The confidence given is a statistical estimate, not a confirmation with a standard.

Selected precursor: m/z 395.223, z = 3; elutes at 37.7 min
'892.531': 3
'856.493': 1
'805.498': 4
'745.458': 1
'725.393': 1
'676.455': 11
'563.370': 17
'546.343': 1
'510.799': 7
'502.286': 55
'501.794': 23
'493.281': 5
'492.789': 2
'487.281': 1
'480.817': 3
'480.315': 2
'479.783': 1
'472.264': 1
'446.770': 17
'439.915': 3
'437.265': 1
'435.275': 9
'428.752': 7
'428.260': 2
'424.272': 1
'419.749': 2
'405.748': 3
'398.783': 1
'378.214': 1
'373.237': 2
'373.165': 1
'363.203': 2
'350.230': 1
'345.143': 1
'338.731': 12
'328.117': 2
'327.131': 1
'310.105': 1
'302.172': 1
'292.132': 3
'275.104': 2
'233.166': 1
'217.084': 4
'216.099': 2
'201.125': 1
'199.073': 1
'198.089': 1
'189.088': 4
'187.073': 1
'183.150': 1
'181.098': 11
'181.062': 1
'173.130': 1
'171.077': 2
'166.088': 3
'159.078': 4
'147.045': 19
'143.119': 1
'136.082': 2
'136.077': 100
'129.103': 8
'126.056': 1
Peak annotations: 136.077 [immonium Y], 502.286 [y8-NH3^2], 501.794 [y8-H2O^2], 563.370 [y4], 446.770 [y7^2], 338.731 [y5^2], 676.455 [y5], 435.275 [y3], 510.799 [y8^2], 805.498 [y6], 217.084 [int. SE], 189.088 [int. SE-CO], 166.088 [y1], 892.531 [y7], 292.132 [b2], 275.104 [b2-NH3], 216.099 [int. QS], 327.131 [int. QSE-H2O], 198.089 [int. QS-H2O], 199.073 [int. SE-H2O], 345.143 [int. QSE], 546.343 [y4-NH3]
Sequence: YQSEIKRLF
P(correct): 99%
Theoretical neutral mass: 1182.6397 Da
Explained intensity: 72%
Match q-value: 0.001
Taxon: Homo sapiens
Precursor neutral mass: 1182.647 Da

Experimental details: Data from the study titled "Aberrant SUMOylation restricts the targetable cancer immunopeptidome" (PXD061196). Biological source: Homo sapiens. Recorded for this sample: strain: Karpas-1106P; material: cells (cell line); health: primary mediastinal large B-cell lymphoma; extract: HLA class-I bound peptides (W6/32 immunopurification). The peptides were not produced by a protease digestion step. Fragmentation was carried out by HCD, with Q Exactive as the instrument.